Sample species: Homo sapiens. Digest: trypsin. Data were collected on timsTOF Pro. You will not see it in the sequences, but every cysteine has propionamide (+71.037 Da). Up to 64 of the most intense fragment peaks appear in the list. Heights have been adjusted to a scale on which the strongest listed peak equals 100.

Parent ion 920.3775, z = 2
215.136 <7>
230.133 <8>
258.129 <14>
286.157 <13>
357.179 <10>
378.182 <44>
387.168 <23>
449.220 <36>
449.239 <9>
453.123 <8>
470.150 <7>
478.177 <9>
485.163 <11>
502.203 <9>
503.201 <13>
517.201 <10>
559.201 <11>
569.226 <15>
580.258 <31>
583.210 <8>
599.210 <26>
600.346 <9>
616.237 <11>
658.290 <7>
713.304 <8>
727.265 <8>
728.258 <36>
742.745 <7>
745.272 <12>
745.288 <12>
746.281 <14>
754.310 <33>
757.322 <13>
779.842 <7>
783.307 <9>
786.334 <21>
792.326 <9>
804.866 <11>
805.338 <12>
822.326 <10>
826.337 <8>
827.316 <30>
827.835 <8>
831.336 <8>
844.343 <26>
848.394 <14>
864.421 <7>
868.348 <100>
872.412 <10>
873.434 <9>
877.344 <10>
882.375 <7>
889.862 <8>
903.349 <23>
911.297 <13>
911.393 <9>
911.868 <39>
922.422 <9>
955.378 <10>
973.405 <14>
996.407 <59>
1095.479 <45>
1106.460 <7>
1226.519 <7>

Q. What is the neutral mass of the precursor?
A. Take the m/z, subtract 1.00728, multiply what remains by 2, and you get 1838.740 Da.

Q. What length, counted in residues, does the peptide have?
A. Peptide length = 15 residues.

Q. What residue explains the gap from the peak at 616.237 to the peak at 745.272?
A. The peaks are 129.035 apart, matching glutamate (E) with residue mass 129.043.

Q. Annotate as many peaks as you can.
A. {"378.18": "y(3)", "449.22": "y(4)", "580.26": "y(5)", "754.31": "y(6)", "868.35": "y(7)", "996.41": "y(8)", "1095.48": "y(9)", "387.17": "b(3)", "616.24": "b(5)", "745.27": "b(6)", "844.34": "b(7)", "783.31": "y(13)-NH3++", "599.21": "b(5)-NH3", "727.27": "b(6)-H2O", "728.26": "b(6)-NH3", "826.34": "b(7)-H2O", "827.32": "b(7)-NH3", "955.38": "b(8)-NH3", "230.13": "a(2)", "911.87": "precursor-NH3++", "357.18": "int. EVQ"}

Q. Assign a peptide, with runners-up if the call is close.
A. {"WAEDNEVQNCMACGK": "99%"}

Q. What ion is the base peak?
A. Peak m/z 868.348 -> y(7): the last 7 residues (NCMACGK), charge 1+.